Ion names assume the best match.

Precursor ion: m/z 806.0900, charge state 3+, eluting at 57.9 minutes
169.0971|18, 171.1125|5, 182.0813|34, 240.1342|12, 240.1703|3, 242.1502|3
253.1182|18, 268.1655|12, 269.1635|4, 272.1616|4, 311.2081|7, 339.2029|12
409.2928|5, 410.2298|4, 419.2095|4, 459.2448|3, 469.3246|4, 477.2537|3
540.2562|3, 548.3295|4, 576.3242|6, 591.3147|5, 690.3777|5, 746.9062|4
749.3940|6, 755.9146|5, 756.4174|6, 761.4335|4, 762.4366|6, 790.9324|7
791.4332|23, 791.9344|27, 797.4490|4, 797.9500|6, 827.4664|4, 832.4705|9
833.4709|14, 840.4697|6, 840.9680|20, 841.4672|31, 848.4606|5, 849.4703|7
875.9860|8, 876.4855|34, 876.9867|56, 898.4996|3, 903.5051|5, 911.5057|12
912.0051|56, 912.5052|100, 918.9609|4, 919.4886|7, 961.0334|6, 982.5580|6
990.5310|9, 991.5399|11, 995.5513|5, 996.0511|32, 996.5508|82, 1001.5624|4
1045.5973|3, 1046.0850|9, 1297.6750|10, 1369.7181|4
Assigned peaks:
269.1635 y2
1297.6750 y12
918.9609 y17++
169.0971 b2
240.1342 b3
339.2029 b4
911.5057 b10
311.2081 a4
Best candidate: APAVVAAPAYHAPLGIGYAHGYLH [high]
Modifications: none; Error: -0.3 ppm; Share of listed intensity explained: 9%; Taxon: Hermetia illucens; Neutral mass: 2415.248 Da; Residues whose order the peaks leave open: A1-P2, V5-A7, P8-Y10, H11-A12, P13-Y22, L23-H24

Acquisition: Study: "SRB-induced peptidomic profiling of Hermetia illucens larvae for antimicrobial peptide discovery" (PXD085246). Sample from Hermetia illucens. Whole larvae collected 24 h after injection were ground in liquid nitrogen and lysed in 8 M urea with protease inhibitor, sonicated and centrifuged; peptides were collected by ultrafiltration and analysed by EASY-nLC 1200 nanoLC-MS/MS on a Q Exactive HF-X. Sample details: material: whole larvae; time: fifth-instar larvae, 24 h after challenge; treatment: untreated control; extract: 8 M urea lysate, ultrafiltration filtrate (peptides). The workflow contained no protease digestion step. Instrument = Q Exactive HF-X; fragmentation = HCD.